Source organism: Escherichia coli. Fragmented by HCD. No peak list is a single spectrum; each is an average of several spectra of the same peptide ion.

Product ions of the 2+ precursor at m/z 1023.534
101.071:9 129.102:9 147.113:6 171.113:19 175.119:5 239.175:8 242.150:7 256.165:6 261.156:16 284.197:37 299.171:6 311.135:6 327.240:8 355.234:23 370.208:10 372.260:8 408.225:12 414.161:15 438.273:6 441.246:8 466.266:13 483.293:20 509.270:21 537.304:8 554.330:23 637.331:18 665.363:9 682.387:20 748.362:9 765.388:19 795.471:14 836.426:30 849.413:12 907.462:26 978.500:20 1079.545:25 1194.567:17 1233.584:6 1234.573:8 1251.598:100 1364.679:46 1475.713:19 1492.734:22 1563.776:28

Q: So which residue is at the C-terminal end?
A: It is lysine (K).

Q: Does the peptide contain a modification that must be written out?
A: None to report.

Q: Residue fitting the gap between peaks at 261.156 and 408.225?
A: They sit 147.069 apart, and that matches phenylalanine (F) (residue mass 147.068).

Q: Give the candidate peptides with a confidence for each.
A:
  VALAQAQLGDTAAAQQTFNK, 99%

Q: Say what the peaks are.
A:
y1 147.113
y2 261.156
y3 408.225
y4 509.270
y5 637.331
y6 765.388
y7 836.426
y8 907.462
y9 978.500
y10 1079.545
y11 1194.567
y12 1251.598
y13 1364.679
y14 1492.734
y15 1563.776
b2 171.113
b3 284.197
b4 355.234
b5 483.293
b6 554.330
b7 682.387
b8 795.471
y1-H2O 129.102
y6-NH3 748.362
y12-H2O 1233.584
y12-NH3 1234.573
y14-NH3 1475.713
b5-NH3 466.266
b6-NH3 537.304
b7-NH3 665.363
a4 327.240
internal-QL 242.150
internal-ALA 256.165
internal-QLG 299.171
internal-AQLG 370.208
internal-QAQL 441.246
Imm-Q 101.071

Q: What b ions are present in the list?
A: b2, b3, b4, b5, b6, b7 and b8.